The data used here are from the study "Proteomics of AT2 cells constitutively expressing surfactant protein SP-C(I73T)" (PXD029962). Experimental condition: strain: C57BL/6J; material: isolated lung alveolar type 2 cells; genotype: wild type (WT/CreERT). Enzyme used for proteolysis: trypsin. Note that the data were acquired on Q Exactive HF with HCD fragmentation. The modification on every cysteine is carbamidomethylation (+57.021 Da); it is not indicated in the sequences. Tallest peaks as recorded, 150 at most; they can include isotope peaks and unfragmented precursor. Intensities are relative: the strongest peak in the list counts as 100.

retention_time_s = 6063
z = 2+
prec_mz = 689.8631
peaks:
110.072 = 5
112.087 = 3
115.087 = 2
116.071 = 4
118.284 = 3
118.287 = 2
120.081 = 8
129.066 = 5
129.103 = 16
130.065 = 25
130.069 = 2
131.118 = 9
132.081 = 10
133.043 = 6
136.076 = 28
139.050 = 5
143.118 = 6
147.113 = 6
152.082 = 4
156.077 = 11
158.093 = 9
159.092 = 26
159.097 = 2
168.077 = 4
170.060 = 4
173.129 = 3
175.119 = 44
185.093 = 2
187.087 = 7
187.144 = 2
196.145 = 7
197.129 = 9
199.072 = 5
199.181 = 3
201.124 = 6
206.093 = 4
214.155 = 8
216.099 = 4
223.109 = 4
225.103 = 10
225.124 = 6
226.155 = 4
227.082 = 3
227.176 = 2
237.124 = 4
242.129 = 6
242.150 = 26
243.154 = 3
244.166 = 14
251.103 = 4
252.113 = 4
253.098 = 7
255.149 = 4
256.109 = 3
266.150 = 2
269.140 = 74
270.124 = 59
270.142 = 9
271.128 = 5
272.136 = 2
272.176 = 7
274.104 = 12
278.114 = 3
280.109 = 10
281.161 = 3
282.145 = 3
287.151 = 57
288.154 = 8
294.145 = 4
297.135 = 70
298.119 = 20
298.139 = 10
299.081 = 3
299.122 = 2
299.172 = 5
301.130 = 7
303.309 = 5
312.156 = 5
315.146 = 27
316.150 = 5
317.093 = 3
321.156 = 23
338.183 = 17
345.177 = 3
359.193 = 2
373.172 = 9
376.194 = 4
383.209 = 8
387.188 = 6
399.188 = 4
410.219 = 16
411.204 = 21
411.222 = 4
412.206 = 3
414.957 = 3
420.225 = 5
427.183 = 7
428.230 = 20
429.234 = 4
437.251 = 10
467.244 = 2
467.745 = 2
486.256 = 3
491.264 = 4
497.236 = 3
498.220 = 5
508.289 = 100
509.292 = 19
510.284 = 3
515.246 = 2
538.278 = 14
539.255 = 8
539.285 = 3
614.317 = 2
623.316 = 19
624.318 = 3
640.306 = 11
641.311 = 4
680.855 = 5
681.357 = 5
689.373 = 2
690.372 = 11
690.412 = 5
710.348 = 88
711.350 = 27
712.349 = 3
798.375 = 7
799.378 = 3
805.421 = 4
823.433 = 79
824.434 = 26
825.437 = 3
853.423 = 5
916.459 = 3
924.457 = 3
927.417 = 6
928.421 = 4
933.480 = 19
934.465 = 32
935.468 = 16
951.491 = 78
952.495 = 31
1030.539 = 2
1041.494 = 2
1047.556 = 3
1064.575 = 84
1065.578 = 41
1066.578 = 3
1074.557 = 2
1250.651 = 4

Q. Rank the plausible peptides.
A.
1) QWIQISDAVYR (firm)

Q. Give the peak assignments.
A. 175.12 y1+, 338.18 y2+, 437.25 y3+, 508.29 y4+, 623.32 y5+, 710.35 y6+, 823.43 y7+, 951.49 y8+, 1064.58 y9+, 1250.65 y10+, 315.15 b2+, 428.23 b3+, 158.09 y1-NH3+, 321.16 y2-NH3+, 420.23 y3-NH3+, 491.26 y4-NH3+, 805.42 y7-H2O+, 933.48 y8-H2O+, 934.47 y8-NH3+, 467.24 y8-H2O++, 1047.56 y9-NH3+, 297.14 b2-H2O+, 298.12 b2-NH3+, 410.22 b3-H2O+, 411.20 b3-NH3+, 538.28 b4-H2O+, 853.42 b7-H2O+, 924.46 b8-H2O+, 287.15 a2+, 680.86 prec-H2O++, 173.13 int(IS-CO), 201.12 int(IS), 214.16 int(IQ-CO), 242.15 int(IQ), 274.10 int(SDA), 298.14 int(ISD-H2O), 316.15 int(ISD), 373.17 int(SDAV), 387.19 int(ISDA), 112.09 Imm-R-NH3, 136.08 Imm-Y, 159.09 Imm-W, 159.10 y1-NH3+ isotope, 243.15 int(IQ) isotope, 288.15 a2+ isotope, 299.12 b2-NH3+ isotope, 411.22 b3-H2O+ isotope, 412.21 b3-NH3+ isotope, 429.23 b3+ isotope, 467.75 y8-H2O++ isotope, 509.29 y4+ isotope, 539.29 b4-H2O+ isotope, 624.32 y5+ isotope, 681.36 prec-H2O++ isotope, 711.35 y6+ isotope, 712.35 y6+ 2nd isotope, 824.43 y7+ isotope, 825.44 y7+ 2nd isotope, 935.47 y8-NH3+ isotope, 952.50 y8+ isotope, 1065.58 y9+ isotope, 1066.58 y9+ 2nd isotope

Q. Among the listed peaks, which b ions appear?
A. b2 and b3.

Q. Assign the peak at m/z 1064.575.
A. Assignment for m/z 1064.575: y9+, i.e. the last 9 residues (IQISDAVYR), charge 1+.